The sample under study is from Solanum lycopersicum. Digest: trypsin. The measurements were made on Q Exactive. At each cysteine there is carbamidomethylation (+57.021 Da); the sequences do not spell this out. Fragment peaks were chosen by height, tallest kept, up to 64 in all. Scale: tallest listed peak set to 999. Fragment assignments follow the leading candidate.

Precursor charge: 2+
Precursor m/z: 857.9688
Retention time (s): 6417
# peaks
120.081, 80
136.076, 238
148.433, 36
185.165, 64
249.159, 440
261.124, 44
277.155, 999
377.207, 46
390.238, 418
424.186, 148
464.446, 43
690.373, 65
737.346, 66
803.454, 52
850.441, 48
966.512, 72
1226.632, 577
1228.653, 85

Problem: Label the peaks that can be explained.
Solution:
y3 +TEK	377.207
y6 +AEL	690.373
y7 +L	803.454
y8 +Y	966.512
y10 +PY	1226.632
b2 +YI	277.155
b3 +L	390.238
a2	249.159
int. PY	261.124
int. PYY	424.186
int. PYYLAE	737.346
Y immonium	136.076

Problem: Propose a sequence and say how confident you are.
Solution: YILVPYYLAELTEK
Chance of being right: 99%

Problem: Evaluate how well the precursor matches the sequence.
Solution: The expected m/z is 857.9687, making the error +0.1 ppm.

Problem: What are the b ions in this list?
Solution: b2 and b3.

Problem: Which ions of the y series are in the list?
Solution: y3, y6, y7, y8 and y10.